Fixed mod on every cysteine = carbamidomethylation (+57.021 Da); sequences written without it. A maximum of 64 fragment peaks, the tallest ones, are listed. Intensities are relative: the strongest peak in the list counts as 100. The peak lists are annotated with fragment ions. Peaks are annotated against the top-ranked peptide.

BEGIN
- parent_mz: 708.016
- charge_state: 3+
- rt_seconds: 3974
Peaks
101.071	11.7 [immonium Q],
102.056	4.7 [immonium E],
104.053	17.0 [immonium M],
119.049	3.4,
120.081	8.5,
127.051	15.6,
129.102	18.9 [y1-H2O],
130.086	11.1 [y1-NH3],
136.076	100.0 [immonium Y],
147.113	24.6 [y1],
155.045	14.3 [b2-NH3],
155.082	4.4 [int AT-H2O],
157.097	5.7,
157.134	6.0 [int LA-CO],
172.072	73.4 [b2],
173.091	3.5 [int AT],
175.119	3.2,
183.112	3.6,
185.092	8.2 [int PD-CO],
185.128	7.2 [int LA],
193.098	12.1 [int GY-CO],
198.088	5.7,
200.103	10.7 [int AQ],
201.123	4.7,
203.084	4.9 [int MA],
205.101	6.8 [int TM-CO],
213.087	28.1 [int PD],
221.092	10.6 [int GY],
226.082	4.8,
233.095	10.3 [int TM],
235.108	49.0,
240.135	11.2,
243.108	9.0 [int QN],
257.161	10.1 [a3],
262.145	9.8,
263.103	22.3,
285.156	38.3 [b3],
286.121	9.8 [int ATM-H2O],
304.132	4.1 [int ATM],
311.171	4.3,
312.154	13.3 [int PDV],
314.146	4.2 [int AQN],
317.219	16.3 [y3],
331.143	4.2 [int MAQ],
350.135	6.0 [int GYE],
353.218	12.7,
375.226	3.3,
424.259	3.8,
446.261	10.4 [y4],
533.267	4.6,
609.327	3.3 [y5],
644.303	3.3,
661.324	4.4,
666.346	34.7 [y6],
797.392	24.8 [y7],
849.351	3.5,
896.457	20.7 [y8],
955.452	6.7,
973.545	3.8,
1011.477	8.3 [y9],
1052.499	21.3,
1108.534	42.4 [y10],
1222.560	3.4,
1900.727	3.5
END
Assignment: GNLLATMAQNPDVMGYEGIK - 0.99
Modifications: none | Elemental formula: C91H148N24O30S2 | Theoretical neutral mass: 2121.0235 Da | Backbone bonds with an ion: 11 of 19 | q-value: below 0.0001 | Observed mass: 2121.026 Da

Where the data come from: Recorded for this sample: material: cell pellet. Proteins were cut into peptides with trypsin. These spectra were measured on Q Exactive.